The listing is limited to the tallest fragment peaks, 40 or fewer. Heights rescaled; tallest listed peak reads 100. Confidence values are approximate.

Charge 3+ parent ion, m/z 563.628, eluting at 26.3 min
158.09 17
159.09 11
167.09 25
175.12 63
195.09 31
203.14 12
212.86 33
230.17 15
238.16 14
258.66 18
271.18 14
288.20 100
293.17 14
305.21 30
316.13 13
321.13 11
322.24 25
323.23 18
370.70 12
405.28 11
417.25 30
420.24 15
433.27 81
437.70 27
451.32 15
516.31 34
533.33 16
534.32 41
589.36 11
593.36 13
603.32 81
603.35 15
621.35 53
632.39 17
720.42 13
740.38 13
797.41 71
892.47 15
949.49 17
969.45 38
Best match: [+304.2071]-QTSVGDGHWELR
Match confidence: secure
Next best: none
Mods: a TMTpro tag on the N-terminus; Calculated mass: 1687.8603 Da; Bonds covered: 10 of 11; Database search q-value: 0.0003; Neutral mass: 1687.862 Da; Stretches of unproven order: G5-D6
Ions assigned:
- y1-17, 158.09
- imm. W, 159.09
- int(GH-28), 167.09
- y1, 175.12
- int(GH), 195.09
- y2-17, 271.18
- y2, 288.20
- whole tag, 305.21
- int(WE), 316.13
- y5^2, 370.70
- a1, 405.28
- y3, 417.25
- b1, 433.27
- b2-18, 516.31
- b2, 534.32
- a3, 593.36
- y4, 603.32
- b3-18, 603.35
- b3, 621.35
- b4, 720.42
- y5, 740.38
- y6, 797.41
- b6, 892.47
- b7, 949.49
- y8, 969.45

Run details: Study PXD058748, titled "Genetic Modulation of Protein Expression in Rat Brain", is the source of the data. The specimen is from Rattus norvegicus. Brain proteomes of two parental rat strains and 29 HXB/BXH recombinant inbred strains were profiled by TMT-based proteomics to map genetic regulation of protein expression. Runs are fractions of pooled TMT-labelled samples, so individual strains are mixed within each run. Peptides were produced with trypsin as the protease. Instrument: Orbitrap Fusion, HCD.